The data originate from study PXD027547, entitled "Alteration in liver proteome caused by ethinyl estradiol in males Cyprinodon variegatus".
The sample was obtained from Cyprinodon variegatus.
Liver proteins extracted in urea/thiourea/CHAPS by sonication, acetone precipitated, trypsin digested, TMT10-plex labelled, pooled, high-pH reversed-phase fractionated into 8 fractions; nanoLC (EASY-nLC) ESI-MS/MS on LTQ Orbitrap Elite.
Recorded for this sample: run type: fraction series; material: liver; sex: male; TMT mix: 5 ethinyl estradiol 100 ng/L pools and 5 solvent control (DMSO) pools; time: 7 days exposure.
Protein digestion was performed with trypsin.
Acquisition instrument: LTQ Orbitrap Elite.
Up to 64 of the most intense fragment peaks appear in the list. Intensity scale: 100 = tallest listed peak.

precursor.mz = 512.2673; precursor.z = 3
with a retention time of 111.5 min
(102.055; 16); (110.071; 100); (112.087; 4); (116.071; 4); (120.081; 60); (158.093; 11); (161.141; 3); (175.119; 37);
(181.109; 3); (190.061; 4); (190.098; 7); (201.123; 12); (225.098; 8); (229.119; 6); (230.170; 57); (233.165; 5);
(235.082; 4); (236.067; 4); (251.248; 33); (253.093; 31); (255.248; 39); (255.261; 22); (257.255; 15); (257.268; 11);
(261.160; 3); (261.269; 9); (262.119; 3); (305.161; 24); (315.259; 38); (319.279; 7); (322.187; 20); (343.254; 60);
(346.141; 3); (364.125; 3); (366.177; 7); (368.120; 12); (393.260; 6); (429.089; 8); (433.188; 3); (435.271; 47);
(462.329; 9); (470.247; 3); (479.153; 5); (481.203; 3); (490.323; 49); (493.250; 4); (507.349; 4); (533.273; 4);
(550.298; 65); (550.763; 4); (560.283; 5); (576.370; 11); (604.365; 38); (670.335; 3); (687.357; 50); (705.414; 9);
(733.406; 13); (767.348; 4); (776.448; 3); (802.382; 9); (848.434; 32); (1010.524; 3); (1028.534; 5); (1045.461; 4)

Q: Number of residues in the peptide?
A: Number of residues: 10.

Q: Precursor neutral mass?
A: 1533.780 Da = 3 × (m/z − 1.00728).

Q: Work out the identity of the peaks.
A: 175.119 (y1+) | 322.187 (y2+) | 435.271 (y3+) | 550.298 (y4+) | 687.357 (y5+) | 802.382 (y6+) | 1045.461 (y8+) | 343.254 (b1+) | 490.323 (b2+) | 604.365 (b3+) | 733.406 (b4+) | 848.434 (b5+) | 493.250 (b6++) | 550.763 (b7++) | 158.093 (y1-NH3+) | 305.161 (y2-NH3+) | 533.273 (y4-NH3+) | 670.335 (y5-NH3+) | 315.259 (a1+) | 462.329 (a2+) | 576.370 (a3+) | 705.414 (a4+) | 201.123 (internal DI-CO) | 225.098 (internal DH-CO) | 229.119 (internal DI) | 233.165 (internal IF-CO) | 253.093 (internal DH) | 261.160 (internal IF) | 262.119 (internal FN) | 366.177 (internal HDI) | 368.120 (internal DHD) | 481.203 (internal DHDI) | 102.055 (imm. E) | 110.071 (imm. H) | 112.087 (imm. R-NH3) | 120.081 (imm. F) | 230.170 (cleaved tag)

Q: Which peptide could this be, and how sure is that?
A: [TMT6plex]-IFNEDHDIFR
Match probability: 0.99

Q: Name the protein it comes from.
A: Acyl-CoA dehydrogenase long chain (A0A3Q2E541), residues 65 to 74 (other genes whose proteins hold it: 1).

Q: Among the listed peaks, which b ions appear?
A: b1, b2, b3, b4, b5, b6 and b7.